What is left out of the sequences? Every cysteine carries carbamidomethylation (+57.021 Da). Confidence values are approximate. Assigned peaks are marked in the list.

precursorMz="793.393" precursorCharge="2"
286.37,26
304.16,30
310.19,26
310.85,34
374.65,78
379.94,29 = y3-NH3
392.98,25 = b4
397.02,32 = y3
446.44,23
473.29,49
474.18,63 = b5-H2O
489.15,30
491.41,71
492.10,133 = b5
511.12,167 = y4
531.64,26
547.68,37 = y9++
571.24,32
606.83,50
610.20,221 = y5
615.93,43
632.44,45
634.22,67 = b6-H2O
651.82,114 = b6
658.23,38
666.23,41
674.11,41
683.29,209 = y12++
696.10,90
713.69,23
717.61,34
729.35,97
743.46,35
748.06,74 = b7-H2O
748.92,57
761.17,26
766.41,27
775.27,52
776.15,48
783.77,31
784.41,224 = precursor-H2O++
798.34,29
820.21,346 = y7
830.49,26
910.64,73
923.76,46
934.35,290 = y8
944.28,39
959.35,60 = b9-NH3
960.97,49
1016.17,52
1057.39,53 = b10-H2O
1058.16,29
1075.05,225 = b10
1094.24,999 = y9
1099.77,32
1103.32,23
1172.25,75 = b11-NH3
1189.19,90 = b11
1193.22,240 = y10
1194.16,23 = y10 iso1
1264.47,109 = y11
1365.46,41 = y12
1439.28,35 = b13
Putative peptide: GYTAVCNPIVNSYK 99%
Theoretical neutral mass: 1584.7606 Da; Backbone bonds with an ion: 10 of 13; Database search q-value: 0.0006; Protein: Glutamine synthetase (C8U37_111101, A0A2T5IJL2); Protein positions: 284-297; Order not fixed by the main ion series: G1-Y2, P8-I9, S12-Y13

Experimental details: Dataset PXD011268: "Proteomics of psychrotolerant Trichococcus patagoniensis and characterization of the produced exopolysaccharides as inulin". This sample is of Trichococcus patagoniensis origin. The sample: strain: DSM 18806T; material: cells; treatment: growth at 0 °C; extract: French press lysate, in-gel tryptic digest; fraction: gel slice c. Protein cleavage by trypsin. MS instrument: LTQ Orbitrap | fragmentation: CID. The fragment scans are low resolution (about ±0.5 m/z).